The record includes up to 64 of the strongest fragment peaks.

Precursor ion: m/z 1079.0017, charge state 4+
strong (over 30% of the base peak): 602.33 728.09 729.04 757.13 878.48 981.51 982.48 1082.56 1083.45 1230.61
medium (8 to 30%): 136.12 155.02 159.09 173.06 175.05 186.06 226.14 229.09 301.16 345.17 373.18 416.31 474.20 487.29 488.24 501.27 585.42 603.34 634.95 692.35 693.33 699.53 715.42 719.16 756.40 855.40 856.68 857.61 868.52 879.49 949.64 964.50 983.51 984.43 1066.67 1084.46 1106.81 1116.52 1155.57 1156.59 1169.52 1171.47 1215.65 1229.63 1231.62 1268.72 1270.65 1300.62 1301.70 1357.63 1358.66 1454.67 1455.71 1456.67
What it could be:
1) FGMDKIYEGQVEVNGGEYNVESIDGQPGAFTCYLDAGLAR [90%]
Calculated monoisotopic mass: 4311.9729 Da
Error: +1.1 ppm
Fragment matches:
m/z 728.09: y(14)++
m/z 981.51: y(9)
m/z 1082.56: y(10)
m/z 1083.45: y(10) iso1
m/z 878.48: y(8)
m/z 982.48: y(9) iso1
m/z 602.33: y(6)
m/z 1230.61: y(23)++
m/z 1454.67: y(14)
m/z 1229.63: y(11)
m/z 1455.71: y(14) iso1
m/z 487.29: y(5)
m/z 715.42: y(7)
m/z 585.42: b(10)++
m/z 692.35: b(6)
m/z 634.95: b(11)++
m/z 964.50: y(9)-NH3
m/z 136.12: imm Y
m/z 603.34: y(6) iso1
m/z 416.31: y(4)
m/z 855.40: b(7)
m/z 879.49: y(8) iso1
m/z 1169.52: b(10)
m/z 1268.72: b(11)
m/z 1357.63: y(13)
m/z 1300.62: y(12)
m/z 229.09: y(2)-NH3
m/z 699.53: b(12)++
m/z 1358.66: y(13) iso1
m/z 1301.70: y(12) iso1
m/z 175.05: y(1)
m/z 488.24: y(5) iso1
m/z 693.33: b(6) iso1

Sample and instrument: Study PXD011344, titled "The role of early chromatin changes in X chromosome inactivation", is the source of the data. Sample source (organism): Mus musculus. Sample details: strain: TX1072 female embryonic stem cell line or derived clone; material: embryonic stem cell nuclear extract; extract: anti-FLAG immunoprecipitation, on-bead digest. Cleaved with trypsin. MS2 spectra: HCD, acquired on Orbitrap Fusion. Low-resolution MS/MS; allow 0.5 m/z on fragment masses.